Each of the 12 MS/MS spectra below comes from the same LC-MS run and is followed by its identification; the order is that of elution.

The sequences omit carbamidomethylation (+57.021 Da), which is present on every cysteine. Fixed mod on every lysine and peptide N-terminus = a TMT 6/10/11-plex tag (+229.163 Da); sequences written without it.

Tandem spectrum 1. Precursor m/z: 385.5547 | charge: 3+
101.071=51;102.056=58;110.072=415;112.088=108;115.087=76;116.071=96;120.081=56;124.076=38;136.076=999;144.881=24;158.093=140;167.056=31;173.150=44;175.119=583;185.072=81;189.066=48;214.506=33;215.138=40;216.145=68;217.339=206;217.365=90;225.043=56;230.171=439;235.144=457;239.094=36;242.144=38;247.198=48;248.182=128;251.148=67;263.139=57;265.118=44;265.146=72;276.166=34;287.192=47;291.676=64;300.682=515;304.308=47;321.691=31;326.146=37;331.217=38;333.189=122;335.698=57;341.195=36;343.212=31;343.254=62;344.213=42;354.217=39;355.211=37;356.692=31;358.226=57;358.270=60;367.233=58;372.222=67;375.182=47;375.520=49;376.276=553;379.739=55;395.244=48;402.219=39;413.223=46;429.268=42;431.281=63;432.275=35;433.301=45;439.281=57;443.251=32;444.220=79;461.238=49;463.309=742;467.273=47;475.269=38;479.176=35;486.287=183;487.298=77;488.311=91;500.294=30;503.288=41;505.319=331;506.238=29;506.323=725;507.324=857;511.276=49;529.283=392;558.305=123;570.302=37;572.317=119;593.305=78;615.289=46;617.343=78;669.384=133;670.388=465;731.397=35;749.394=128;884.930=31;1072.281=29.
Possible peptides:
- QAGPPQATR (confidence 90%)
Bonds covered: 7 of 8 | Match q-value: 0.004
Peak labels: 175.119 (y1), 276.166 (y2), 475.269 (y4), 572.317 (y5), 358.226 (b1), 429.268 (b2), 486.287 (b3), 158.093 (y1-NH3), 101.071 (Imm-Q), 112.088 (Imm-R-NH3), 230.171 (whole tag)

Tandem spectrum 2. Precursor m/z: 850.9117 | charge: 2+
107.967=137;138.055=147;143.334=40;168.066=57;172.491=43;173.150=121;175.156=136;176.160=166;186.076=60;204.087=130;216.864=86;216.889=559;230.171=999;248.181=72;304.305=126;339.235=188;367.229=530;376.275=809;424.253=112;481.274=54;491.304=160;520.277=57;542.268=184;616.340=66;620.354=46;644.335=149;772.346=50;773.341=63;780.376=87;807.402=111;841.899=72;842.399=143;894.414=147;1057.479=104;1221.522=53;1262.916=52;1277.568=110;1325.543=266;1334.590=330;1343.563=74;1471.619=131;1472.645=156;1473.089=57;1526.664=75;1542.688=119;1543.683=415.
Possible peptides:
- HGGYYNCEDK (confidence 99%)
Bonds covered: 9 of 9 | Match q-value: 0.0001
Peak labels: 376.275 (y1), 491.304 (y2), 620.354 (y3), 780.376 (y4), 894.414 (y5), 1057.479 (y6), 1277.568 (y8), 1334.590 (y9), 367.229 (b1), 424.253 (b2), 481.274 (b3), 644.335 (b4), 807.402 (b5), 1325.543 (b9), 339.235 (a1), 616.340 (a4), 841.899 (parent-H2O^2), 842.399 (parent-NH3^2), 230.171 (whole tag)

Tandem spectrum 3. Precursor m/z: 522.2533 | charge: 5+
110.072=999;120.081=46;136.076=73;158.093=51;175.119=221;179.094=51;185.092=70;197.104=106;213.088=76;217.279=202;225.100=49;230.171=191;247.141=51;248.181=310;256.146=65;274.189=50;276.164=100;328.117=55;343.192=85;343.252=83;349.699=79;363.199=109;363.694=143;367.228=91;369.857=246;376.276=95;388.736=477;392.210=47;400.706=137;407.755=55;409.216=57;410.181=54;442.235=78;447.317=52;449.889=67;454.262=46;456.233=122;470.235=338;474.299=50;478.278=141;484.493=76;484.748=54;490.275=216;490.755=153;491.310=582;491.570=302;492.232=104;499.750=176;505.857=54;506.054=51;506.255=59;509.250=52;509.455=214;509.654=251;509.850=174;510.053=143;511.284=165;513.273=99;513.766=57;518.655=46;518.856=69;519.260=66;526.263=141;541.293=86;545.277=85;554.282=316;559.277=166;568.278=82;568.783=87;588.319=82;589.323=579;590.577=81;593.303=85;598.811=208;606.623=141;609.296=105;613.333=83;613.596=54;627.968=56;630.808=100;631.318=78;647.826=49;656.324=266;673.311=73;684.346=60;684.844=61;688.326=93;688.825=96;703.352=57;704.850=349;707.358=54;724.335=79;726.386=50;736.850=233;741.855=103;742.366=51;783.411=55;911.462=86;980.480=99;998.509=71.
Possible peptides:
- LMDHGQSHPDDKDM(ox)YSTR (confidence 99%)
Bonds covered: 14 of 17 | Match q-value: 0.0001
Peak labels: 175.119 (y1), 276.164 (y2), 363.199 (y3), 526.263 (y4), 630.808 (y8^2), 688.326 (y9^2), 736.850 (y10^2), 491.570 (y10^3), 627.968 (y14^3), 343.252 (b1), 474.299 (b2), 589.323 (b3), 726.386 (b4), 363.694 (b4^2), 783.411 (b5), 392.210 (b5^2), 911.462 (b6), 456.233 (b6^2), 998.509 (b7), 499.750 (b7^2), 568.278 (b8^2), 449.889 (b10^3), 158.093 (y1-NH3), 598.811 (y8-CH4SO^2), 656.324 (y9-CH4SO^2), 704.850 (y10-CH4SO^2), 980.480 (b7-H2O), 559.277 (b8-H2O^2), 509.455 (parent-CH4SO^5), 518.655 (parent-H2O^5), 518.856 (parent-NH3^5), 328.117 (int PDD), 410.181 (int HGQS), 588.319 (int DDK), 703.352 (int DDKD), 110.072 (Imm-H), 136.076 (Imm-Y), 230.171 (whole tag), 509.654 (parent-CH4SO^5+i), 509.850 (parent-CH4SO^5+2i), 510.053 (parent-CH4SO^5+3i), 568.783 (b8^2+i), 688.825 (y9^2+i)

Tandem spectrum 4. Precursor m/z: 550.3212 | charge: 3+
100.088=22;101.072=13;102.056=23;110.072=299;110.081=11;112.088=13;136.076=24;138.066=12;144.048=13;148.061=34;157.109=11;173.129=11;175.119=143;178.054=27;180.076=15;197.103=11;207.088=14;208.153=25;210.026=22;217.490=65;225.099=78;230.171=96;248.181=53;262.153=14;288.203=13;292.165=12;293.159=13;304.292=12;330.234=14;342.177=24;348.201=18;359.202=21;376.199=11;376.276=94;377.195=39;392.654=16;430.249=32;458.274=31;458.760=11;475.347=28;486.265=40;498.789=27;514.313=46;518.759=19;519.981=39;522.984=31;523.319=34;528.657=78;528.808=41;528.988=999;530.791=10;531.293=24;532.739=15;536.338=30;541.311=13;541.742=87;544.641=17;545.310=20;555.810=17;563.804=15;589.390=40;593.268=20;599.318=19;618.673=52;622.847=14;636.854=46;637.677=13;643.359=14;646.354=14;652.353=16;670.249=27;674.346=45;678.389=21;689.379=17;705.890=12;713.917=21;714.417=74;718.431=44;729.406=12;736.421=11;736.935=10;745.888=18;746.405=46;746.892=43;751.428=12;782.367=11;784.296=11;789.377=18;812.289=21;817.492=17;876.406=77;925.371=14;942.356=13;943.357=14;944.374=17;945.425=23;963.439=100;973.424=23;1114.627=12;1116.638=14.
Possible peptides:
- M(ox)RPTTVENVK (confidence 90%)
Bonds covered: 6 of 9 | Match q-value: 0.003
Peak labels: 376.276 (y1), 475.347 (y2), 589.390 (y3), 718.431 (y4), 817.492 (y5), 1116.638 (y8), 530.791 (b7^2), 528.988 (parent-CH4SO^3), 544.641 (parent-NH3^3), 102.056 (Imm-E), 112.088 (Imm-R-NH3), 230.171 (whole tag)

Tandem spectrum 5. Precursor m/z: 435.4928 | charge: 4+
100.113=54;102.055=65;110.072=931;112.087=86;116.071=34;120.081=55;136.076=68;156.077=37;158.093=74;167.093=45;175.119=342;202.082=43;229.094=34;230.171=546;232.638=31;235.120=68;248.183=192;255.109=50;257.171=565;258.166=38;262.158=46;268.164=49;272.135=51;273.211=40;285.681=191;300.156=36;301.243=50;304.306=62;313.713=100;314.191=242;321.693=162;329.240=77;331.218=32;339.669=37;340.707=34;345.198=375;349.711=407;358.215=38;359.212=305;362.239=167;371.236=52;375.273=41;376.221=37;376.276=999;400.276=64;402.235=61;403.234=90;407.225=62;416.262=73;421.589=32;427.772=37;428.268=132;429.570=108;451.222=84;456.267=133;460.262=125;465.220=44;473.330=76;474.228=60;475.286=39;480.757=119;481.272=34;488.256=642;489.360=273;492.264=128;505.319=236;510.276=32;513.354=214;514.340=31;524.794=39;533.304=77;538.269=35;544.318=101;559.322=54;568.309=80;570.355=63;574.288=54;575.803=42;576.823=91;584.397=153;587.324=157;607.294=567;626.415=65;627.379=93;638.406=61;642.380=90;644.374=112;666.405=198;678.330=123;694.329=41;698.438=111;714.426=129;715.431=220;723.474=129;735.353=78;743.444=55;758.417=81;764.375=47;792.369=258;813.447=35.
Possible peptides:
- EEVSNNNPHLK (confidence 99%)
Bonds covered: 8 of 10 | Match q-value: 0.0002
Peak labels: 376.276 (y1), 489.360 (y2), 626.415 (y3), 313.713 (y3^2), 723.474 (y4), 362.239 (y4^2), 533.304 (y7^2), 576.823 (y8^2), 359.212 (b1), 488.256 (b2), 587.324 (b3), 524.794 (y7-NH3^2), 568.309 (y8-NH3^2), 331.218 (a1), 460.262 (a2), 102.055 (Imm-E), 110.072 (Imm-H), 230.171 (whole tag)

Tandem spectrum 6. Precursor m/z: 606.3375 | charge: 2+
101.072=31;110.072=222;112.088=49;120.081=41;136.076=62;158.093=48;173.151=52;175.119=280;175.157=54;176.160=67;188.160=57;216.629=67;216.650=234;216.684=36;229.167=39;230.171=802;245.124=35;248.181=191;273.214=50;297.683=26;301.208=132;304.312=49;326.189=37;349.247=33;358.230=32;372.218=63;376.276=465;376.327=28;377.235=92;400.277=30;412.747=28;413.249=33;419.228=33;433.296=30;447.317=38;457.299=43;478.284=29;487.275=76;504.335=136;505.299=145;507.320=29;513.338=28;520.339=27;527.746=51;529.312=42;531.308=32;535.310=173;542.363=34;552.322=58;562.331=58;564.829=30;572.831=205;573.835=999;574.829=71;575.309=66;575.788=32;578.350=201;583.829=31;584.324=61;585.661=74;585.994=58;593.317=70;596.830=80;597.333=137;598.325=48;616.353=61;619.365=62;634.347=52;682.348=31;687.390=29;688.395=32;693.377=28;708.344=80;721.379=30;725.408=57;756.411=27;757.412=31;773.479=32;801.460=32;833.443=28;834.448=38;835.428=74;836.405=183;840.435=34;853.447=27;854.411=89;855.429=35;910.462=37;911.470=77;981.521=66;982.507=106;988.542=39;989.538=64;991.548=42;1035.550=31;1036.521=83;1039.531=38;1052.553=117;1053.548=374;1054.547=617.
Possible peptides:
- AGEFSDK (confidence 90%)
Bonds covered: 6 of 6 | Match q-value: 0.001
Peak labels: 376.276 (y1), 578.350 (y3), 725.408 (y4), 911.470 (y6), 301.208 (b1), 358.230 (b2), 487.275 (b3), 634.347 (b4), 721.379 (b5), 836.405 (b6), 273.214 (a1), 693.377 (a5), 597.333 (parent-H2O^2), 120.081 (Imm-F), 230.171 (whole tag)

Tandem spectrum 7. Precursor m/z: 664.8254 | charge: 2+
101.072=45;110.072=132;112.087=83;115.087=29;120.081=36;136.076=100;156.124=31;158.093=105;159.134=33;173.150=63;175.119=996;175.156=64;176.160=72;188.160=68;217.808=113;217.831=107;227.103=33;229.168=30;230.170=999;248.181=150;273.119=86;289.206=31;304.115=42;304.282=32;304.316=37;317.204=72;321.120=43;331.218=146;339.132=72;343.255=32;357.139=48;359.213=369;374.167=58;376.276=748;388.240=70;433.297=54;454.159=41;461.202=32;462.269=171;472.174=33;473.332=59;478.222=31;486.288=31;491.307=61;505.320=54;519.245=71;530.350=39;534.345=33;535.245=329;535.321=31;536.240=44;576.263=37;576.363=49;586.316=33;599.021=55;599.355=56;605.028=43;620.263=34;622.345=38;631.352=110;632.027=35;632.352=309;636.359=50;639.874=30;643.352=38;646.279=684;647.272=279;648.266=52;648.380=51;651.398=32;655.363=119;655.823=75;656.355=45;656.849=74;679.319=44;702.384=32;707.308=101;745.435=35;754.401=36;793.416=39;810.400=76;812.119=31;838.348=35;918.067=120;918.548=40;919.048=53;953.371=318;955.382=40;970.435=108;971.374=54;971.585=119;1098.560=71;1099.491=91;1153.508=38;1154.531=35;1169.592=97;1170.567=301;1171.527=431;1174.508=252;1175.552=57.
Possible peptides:
- ECGMMDK (confidence 99%)
Bonds covered: 6 of 6 | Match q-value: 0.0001
Peak labels: 376.276 (y1), 491.307 (y2), 622.345 (y3), 810.400 (y5), 970.435 (y6), 359.213 (b1), 519.245 (b2), 576.263 (b3), 707.308 (b4), 838.348 (b5), 953.371 (b6), 331.218 (a1), 655.823 (parent-H2O^2), 230.170 (whole tag)

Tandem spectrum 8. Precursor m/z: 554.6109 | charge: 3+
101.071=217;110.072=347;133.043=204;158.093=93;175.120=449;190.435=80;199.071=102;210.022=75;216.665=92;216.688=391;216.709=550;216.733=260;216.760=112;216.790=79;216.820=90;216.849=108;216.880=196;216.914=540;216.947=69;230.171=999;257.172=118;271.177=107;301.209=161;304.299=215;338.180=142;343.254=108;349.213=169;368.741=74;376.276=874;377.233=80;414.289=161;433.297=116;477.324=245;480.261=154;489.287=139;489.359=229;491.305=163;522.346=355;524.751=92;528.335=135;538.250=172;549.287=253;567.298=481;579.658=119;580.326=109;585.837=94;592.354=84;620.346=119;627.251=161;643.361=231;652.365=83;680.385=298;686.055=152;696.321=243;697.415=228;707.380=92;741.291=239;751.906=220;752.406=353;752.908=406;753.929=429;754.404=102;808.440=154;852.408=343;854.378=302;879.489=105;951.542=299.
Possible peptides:
- YSSLQLNCEYR (confidence 99%)
Bonds covered: 8 of 10 | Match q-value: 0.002
Peak labels: 175.120 (y1), 338.180 (y2), 627.251 (y4), 741.291 (y5), 854.378 (y6), 480.261 (b2), 567.298 (b3), 680.385 (b4), 808.440 (b5), 158.093 (y1-NH3), 549.287 (b3-H2O), 101.071 (Imm-Q), 133.043 (Imm-C(cam)), 230.171 (whole tag)

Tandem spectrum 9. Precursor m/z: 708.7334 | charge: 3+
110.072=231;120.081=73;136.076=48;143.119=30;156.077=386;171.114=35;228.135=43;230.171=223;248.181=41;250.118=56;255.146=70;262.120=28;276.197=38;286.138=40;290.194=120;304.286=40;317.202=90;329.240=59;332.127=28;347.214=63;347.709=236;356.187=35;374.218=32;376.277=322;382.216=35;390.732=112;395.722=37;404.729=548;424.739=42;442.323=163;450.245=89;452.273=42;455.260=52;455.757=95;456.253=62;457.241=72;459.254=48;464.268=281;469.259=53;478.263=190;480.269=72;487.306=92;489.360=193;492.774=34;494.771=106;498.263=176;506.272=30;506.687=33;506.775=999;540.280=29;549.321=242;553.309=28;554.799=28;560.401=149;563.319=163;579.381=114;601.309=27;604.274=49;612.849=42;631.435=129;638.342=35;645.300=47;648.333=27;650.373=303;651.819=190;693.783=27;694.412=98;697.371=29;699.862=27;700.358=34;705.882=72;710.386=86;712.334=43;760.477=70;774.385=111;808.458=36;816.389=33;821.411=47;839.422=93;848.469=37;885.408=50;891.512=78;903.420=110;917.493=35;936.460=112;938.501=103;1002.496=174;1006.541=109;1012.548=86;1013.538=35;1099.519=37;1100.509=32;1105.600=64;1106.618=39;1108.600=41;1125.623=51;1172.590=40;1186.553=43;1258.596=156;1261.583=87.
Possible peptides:
- SAVYPTSAVQMEAALK (confidence 99%)
Bonds covered: 12 of 15 | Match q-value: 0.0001
Peak labels: 376.277 (y1), 489.360 (y2), 560.401 (y3), 631.435 (y4), 760.477 (y5), 891.512 (y6), 317.202 (b1), 487.306 (b3), 650.373 (b4), 848.469 (b6), 1006.541 (b8), 1105.600 (b9), 917.493 (b7-H2O), 136.076 (Imm-Y), 230.171 (whole tag)

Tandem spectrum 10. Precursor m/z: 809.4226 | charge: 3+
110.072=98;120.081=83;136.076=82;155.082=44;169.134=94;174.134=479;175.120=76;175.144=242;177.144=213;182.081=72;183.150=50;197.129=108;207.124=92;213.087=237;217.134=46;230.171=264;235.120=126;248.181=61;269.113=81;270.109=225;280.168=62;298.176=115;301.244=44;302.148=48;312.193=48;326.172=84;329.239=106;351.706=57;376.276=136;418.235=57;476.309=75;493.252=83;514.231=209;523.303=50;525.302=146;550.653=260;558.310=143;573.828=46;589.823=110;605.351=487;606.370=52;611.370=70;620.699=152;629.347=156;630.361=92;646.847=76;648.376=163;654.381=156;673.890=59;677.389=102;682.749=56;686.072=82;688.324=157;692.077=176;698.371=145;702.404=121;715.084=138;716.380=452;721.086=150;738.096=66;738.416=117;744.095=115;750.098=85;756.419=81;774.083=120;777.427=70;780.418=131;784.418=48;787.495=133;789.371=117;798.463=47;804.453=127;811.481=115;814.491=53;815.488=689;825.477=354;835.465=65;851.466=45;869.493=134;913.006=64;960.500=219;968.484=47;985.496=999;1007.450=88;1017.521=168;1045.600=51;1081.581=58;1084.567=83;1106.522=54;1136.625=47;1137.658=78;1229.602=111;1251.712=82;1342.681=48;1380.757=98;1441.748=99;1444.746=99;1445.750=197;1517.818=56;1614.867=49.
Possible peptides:
- QEAASPFGPDLVPVTPASEER (confidence 99%)
Bonds covered: 11 of 20 | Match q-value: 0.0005
Peak labels: 175.120 (y1), 688.324 (y6), 789.371 (y7), 985.496 (y9), 493.252 (y9^2), 1084.567 (y10), 558.310 (b3), 629.347 (b4), 716.380 (b5), 960.500 (b7), 1017.521 (b8), 1229.602 (b10), 1342.681 (b11), 1441.748 (b12), 698.371 (b5-H2O), 270.109 (int GPD), 280.168 (int PVT-H2O), 298.176 (int PVT), 302.148 (int PFG), 326.172 (int PDL), 514.231 (int PFGPD), 120.081 (Imm-F), 230.171 (whole tag)

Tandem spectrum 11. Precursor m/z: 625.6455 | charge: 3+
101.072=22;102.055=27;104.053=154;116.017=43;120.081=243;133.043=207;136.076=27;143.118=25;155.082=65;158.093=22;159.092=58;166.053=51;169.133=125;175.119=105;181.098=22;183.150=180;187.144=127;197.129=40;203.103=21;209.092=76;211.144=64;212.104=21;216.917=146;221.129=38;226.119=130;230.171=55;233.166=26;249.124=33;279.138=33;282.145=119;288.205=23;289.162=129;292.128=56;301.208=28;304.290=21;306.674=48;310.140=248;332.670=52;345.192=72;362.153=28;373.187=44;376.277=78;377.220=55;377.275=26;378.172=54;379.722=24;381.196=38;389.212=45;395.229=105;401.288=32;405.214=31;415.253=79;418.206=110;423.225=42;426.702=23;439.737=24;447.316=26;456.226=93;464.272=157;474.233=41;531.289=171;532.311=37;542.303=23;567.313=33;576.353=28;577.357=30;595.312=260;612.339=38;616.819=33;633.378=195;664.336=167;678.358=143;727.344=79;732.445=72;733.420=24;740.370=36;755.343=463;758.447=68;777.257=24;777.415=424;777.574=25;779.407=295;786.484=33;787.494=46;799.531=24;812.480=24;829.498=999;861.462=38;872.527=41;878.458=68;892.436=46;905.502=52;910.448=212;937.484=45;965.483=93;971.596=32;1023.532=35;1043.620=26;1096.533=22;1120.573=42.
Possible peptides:
- AYMCPLMTFIEGGR (confidence 99%)
Bonds covered: 12 of 13 | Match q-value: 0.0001
Peak labels: 175.119 (y1), 289.162 (y3), 418.206 (y4), 531.289 (y5), 678.358 (y6), 779.407 (y7), 910.448 (y8), 1023.532 (y9), 301.208 (b1), 464.272 (b2), 595.312 (b3), 755.343 (b4), 965.483 (b6), 158.093 (y1-NH3), 892.436 (y8-H2O), 567.313 (a3), 727.344 (a4), 937.484 (a6), 102.055 (Imm-E), 104.053 (Imm-M), 120.081 (Imm-F), 133.043 (Imm-C(cam)), 136.076 (Imm-Y), 230.171 (whole tag)

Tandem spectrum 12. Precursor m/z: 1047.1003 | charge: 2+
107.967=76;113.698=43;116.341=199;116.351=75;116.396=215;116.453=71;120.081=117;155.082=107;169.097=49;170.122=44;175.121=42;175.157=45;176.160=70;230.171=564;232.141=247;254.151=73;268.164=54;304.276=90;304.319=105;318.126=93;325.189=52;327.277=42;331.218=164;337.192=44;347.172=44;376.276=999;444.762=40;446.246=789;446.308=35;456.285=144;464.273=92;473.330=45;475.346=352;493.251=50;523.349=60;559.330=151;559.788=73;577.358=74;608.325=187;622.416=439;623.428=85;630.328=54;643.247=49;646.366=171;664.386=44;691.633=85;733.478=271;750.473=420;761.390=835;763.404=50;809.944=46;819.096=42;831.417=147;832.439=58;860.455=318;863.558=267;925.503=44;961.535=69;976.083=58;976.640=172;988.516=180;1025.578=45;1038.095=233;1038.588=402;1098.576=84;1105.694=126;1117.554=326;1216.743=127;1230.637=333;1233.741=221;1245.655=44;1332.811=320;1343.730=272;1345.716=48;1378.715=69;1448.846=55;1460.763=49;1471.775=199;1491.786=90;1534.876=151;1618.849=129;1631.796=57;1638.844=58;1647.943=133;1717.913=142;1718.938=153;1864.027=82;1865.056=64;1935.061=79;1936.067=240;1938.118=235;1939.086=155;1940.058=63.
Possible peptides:
- TDLSDVQELLQFVK (confidence 99%)
Bonds covered: 13 of 13 | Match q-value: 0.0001
Peak labels: 376.276 (y1), 475.346 (y2), 622.416 (y3), 750.473 (y4), 863.558 (y5), 976.640 (y6), 1105.694 (y7), 1233.741 (y8), 1332.811 (y9), 1534.876 (y11), 1647.943 (y12), 331.218 (b1), 446.246 (b2), 559.330 (b3), 646.366 (b4), 761.390 (b5), 860.455 (b6), 988.516 (b7), 1117.554 (b8), 1230.637 (b9), 1343.730 (b10), 1471.775 (b11), 1618.849 (b12), 1717.913 (b13), 1038.095 (parent-H2O^2), 1038.588 (parent-NH3^2), 120.081 (Imm-F), 230.171 (whole tag)

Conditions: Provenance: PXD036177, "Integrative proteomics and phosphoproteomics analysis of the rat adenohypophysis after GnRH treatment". This sample is of Rattus norvegicus origin. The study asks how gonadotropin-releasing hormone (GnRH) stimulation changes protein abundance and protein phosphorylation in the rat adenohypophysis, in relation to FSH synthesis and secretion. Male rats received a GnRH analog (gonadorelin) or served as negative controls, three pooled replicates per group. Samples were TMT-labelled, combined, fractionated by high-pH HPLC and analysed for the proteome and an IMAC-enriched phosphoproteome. Conditions of this sample: material: adenohypophysis; multiplexed conditions: negative control and GnRH (gonadorelin) treated. Proteolysis was carried out with trypsin. Measured on Q Exactive HF (HCD).